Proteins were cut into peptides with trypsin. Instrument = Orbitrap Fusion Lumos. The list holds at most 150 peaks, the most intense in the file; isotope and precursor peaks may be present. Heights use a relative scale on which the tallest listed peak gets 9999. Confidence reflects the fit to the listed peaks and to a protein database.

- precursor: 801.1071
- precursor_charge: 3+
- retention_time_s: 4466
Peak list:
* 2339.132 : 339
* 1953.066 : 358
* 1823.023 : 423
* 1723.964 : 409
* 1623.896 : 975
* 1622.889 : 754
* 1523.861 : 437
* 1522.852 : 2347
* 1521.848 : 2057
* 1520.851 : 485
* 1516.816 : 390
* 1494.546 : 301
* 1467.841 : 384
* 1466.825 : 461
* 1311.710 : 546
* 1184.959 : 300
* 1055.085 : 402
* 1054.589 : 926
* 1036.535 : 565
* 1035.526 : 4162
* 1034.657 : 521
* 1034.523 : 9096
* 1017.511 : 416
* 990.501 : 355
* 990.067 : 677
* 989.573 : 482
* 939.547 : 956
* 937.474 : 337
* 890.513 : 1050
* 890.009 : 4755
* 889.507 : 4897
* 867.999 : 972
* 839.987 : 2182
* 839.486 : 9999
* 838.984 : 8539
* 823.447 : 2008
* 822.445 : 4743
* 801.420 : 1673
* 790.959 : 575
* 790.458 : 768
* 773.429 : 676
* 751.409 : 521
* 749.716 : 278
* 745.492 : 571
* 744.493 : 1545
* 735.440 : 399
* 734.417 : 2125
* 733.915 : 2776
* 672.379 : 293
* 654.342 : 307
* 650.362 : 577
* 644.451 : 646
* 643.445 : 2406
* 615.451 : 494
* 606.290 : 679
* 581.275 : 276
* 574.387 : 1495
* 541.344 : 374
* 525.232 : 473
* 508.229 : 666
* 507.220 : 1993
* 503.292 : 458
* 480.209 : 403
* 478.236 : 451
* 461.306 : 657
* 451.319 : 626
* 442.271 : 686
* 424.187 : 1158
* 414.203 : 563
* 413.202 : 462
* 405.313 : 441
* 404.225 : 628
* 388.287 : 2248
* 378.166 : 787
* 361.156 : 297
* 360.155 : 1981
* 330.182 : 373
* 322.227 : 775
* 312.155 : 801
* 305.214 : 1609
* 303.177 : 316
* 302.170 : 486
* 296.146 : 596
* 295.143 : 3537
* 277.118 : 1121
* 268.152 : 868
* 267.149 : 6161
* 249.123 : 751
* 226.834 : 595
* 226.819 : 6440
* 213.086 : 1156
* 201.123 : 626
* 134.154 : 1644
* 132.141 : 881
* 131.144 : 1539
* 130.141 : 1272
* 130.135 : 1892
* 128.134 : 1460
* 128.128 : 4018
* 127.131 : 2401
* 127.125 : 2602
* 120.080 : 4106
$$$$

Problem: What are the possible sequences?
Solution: FFETVTPIK[TMTpro]PDATFVTQR, 99%

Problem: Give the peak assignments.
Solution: 120.08 is immonium F; 127.13 is tag reporter; 127.13 is tag reporter; 128.13 is tag reporter; 128.13 is tag reporter; 130.14 is tag reporter; 130.14 is tag reporter; 131.14 is tag reporter; 132.14 is tag reporter; 134.15 is tag reporter; 201.12 is int(TV); 213.09 is int(PD); 249.12 is int(TF); 267.15 is a2; 268.15 is a2 M+1; 277.12 is int(FE); 295.14 is b2; 296.15 is b2 M+1; 302.17 is int(TVT); 305.21 is cleaved tag; 360.16 is int(FET-H2O); 361.16 is int(FET-H2O) M+1; 378.17 is int(FET); 404.23 is y3; 424.19 is b3; 503.29 is y4; 507.22 is b4-H2O; 525.23 is b4; 606.29 is b5-H2O; 643.45 is int(PIK[TMTpro]); 644.45 is int(PIK[TMTpro]) M+1; 650.36 is y5; 733.92 is y10++; 734.42 is y10++ M+1; 744.49 is int(TPIK[TMTpro]); 745.49 is int(TPIK[TMTpro]) M+1; 751.41 is y6; 790.46 is y11++; 790.96 is y11++ M+1; 822.45 is y7; 823.45 is y7 M+1; 838.98 is y12++; 839.49 is y12++ M+1; 839.99 is y12++ M+2; 889.51 is y13++; 890.01 is y13++ M+1; 890.51 is y13++ M+2; 937.47 is y8; 989.57 is y15++; 990.07 is y15++ M+1; 1034.52 is y9; 1035.53 is y9 M+1; 1036.54 is y9 M+2; 1466.83 is y10; 1467.84 is y10 M+1